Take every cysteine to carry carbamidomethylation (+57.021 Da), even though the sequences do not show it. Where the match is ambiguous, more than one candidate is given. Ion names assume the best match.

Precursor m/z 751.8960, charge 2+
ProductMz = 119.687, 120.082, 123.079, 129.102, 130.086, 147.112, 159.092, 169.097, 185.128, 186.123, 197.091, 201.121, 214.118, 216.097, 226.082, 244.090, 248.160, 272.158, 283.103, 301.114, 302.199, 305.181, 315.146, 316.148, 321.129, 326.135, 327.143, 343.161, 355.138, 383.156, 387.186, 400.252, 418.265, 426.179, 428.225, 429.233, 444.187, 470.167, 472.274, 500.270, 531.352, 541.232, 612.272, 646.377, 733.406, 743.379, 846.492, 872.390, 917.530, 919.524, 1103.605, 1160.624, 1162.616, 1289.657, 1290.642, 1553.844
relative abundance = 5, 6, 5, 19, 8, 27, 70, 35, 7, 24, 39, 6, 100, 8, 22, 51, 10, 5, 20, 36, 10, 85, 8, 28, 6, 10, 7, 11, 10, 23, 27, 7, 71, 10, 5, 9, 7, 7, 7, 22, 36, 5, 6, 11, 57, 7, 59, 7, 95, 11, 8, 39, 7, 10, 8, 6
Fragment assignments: 147.112 y1, 248.160 y2, 305.181 y3, 418.265 y4, 531.352 y5, 646.377 y6, 733.406 y7, 846.492 y8, 917.530 y9, 1103.605 y10, 1160.624 y11, 214.118 b2, 343.161 b3, 129.102 y1-H2O, 130.086 y1-NH3, 400.252 y4-H2O, 197.091 b2-NH3, 326.135 b3-NH3, 383.156 b4-NH3, 186.123 a2, 743.379 precursor-NH3²⁺, 185.128 internal AL, 201.121 internal LS, 272.158 internal ALS, 283.103 internal NEG-H2O, 301.114 internal NEG, 315.146 internal GWA, 316.148 internal LSD, 387.186 internal ALSD, 428.225 internal GWAL, 429.233 internal LSDI, 444.187 internal EGWA, 159.092 W immonium
Top candidate: VNEGWALSDIIGTK - 99%
Formula: C67H107N17O22 | Precursor mass error: -0.1 ppm | Intensity explained: 78% | Bonds covered: 12 of 13 | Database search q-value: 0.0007 | Source protein: Acetyl-coa carboxylase (ACC1, B7G7S4) | Residues: 1574-1587 | Organism: Phaeodactylum tricornutum

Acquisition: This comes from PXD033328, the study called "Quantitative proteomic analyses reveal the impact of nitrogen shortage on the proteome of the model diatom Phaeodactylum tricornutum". Sample origin: Phaeodactylum tricornutum. The study provides a reference proteome of the model diatom Phaeodactylum tricornutum under nitrogen shortage. Cells were grown for 7 days in triplicate flasks in nitrogen-rich (10N10P) or nitrate-free (00N10P) artificial seawater medium, and proteomes were compared by label-free quantitative proteomics. Sample conditions: strain: Pt1 CCMP2561; material: cells; time: 7 days. The digesting enzyme was trypsin. Acquisition: HCD on Q Exactive HF.